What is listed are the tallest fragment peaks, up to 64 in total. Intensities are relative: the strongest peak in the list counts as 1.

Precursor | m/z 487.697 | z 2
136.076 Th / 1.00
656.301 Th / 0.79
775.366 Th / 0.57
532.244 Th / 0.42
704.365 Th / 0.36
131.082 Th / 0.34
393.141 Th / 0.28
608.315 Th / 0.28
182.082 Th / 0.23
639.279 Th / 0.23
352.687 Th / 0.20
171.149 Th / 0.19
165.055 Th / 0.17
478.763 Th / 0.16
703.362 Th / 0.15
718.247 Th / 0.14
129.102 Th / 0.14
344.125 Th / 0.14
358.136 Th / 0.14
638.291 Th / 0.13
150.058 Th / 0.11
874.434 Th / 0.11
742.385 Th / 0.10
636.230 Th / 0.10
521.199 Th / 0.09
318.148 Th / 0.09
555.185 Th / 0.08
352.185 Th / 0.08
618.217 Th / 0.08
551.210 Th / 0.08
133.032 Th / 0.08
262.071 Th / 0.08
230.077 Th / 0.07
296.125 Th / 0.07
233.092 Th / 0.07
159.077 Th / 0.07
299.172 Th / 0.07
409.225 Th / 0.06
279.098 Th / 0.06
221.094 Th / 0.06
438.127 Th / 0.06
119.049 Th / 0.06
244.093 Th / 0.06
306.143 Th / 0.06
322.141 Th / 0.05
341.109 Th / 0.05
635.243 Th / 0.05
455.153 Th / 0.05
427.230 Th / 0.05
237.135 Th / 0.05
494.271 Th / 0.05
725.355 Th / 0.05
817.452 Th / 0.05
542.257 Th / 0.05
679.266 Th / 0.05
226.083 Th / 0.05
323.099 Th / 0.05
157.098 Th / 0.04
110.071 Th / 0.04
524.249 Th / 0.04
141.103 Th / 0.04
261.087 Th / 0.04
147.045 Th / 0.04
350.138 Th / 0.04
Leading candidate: SAYGGDQNY (high, 99%)
Chemical formula: C41H55N11O17
Monoisotopic mass: 973.3777 Da
Explained intensity: 30%
Cleavages seen: 5 of 8
Protein match: Heterogeneous nuclear ribonucleoprotein D-like (HNRNPDL, O14979)
Taxon: Homo sapiens
Residues the ladder does not order: S1-A2, G4-D6
Assigned peaks: 131.082 (a2+); 136.076 (Y immonium); 159.077 (b2+); 182.082 (y1+); 230.077 (GGD internal); 279.098 (y2-NH3+); 296.125 (y2+); 322.141 (b3+); 358.136 (DQN internal); 393.141 (YGGD internal); 521.199 (y4-H2O+); 551.210 (b6+); 635.243 (y6-H2O+); 636.230 (y6-NH3+); 679.266 (b7+)

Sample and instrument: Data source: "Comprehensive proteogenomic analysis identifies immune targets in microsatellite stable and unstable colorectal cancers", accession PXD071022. Sample organism: Homo sapiens. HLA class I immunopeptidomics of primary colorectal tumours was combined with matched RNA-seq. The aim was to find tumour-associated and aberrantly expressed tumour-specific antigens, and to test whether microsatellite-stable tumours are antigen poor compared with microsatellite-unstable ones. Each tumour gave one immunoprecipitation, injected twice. The sample: material: primary tumor tissue (sigmoid colon); clinical group: colon adenocarcinoma; extract: HLA class I peptides (W6/32 immunoprecipitation). A protease was not used on the sample before the peptides were measured. Instrument used: Orbitrap Ascend.